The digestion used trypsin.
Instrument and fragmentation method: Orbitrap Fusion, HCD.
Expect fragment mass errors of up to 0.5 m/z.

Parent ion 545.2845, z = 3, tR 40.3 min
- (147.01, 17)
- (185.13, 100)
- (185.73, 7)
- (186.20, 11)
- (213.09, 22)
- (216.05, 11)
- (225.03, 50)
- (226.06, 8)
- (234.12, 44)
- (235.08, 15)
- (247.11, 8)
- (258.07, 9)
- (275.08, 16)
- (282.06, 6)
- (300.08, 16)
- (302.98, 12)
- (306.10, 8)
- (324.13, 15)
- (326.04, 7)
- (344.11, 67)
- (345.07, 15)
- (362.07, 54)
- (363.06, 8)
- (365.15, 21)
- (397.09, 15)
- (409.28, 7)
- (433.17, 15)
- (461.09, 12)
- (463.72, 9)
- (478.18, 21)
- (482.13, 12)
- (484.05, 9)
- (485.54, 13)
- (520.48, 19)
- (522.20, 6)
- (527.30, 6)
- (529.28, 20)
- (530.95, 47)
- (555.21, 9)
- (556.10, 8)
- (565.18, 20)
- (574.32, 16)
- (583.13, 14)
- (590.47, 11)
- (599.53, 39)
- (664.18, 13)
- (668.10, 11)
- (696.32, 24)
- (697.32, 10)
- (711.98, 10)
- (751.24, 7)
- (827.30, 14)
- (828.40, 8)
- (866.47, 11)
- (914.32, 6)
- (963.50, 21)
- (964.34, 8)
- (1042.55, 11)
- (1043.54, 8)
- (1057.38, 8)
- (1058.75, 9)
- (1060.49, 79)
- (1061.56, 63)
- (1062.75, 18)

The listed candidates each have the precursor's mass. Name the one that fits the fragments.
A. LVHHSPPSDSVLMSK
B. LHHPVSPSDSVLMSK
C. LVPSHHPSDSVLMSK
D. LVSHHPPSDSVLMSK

The peptide is LVSHHPPSDSVLMSK (D). Matched b and y ions per candidate: 15 for A, 11 for B, 13 for C and 18 for D.

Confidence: very high
Explained peaks:
- y_1, 147.01
- a_2, 185.13
- b_2, 213.09
- y_2-H2O, 216.05
- y_2, 234.12
- b_3-H2O, 282.06
- b_3, 300.08
- y_3, 365.15
- a_4, 409.28
- y_4, 478.18
- y_9 2+, 482.13
- b_10 2+, 529.28
- y_10 2+, 530.95
- b_5, 574.32
- y_11 2+, 599.53
- y_6, 664.18
- y_12 2+, 668.10
- y_8, 866.47
- y_9, 963.50
- y_9 isotope, 964.34
- b_10, 1057.38
- y_10, 1060.49
- y_10 isotope, 1061.56